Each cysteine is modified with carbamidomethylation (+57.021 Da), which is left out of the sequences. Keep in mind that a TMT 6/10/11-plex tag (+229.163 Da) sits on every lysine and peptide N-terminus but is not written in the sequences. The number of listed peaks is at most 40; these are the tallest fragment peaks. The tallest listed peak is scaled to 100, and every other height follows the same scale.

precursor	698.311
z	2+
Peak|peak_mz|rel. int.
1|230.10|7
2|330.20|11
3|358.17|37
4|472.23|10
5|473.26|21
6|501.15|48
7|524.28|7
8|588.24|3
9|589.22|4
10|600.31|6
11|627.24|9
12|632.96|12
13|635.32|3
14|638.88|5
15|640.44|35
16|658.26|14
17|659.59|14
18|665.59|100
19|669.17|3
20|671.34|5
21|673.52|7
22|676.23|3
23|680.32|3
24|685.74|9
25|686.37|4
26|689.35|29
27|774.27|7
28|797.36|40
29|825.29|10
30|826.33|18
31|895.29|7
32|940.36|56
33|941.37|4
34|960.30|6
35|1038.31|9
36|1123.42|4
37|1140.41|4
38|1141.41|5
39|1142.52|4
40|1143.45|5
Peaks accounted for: 330.20 a1+; 358.17 b1+; 501.15 y3+; 524.28 b3-H3PO4+; 689.35 precursor-H2O++; 774.27 y6+; 797.36 b6-H3PO4+; 895.29 b6+; 940.36 y8-H3PO4+; 960.30 b7-H3PO4+; 1038.31 y8+; 1123.42 b8-H3PO4+
Proposed sequence: QPS[+79.9663]TGDYYR, 95%
Molecular formula: C55[13C]4H88N14[15N]O22P
Intensity explained: 44%
Protein match: Espin (ESPN, B1AK53)
Organism: Homo sapiens
Neutral mass: 1394.607 Da
Order not fixed by the main ion series: P2-S3, T4-D6, Y7-R9

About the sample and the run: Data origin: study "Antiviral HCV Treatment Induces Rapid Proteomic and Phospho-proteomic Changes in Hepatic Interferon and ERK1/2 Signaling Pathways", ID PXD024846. This one is from Homo sapiens. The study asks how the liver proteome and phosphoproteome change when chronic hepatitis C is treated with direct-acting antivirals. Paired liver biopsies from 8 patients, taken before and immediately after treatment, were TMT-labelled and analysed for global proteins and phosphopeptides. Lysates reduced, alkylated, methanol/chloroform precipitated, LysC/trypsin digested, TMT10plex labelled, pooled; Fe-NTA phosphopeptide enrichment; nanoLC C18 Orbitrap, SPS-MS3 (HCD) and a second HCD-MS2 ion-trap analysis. Experimental condition: material: liver biopsy; clinical group: chronic hepatitis C virus infection; treatment: before and after direct-acting antiviral therapy mixed in TMT plex. The instrument was Orbitrap Fusion. The fragment scans are low resolution (about ±0.5 m/z).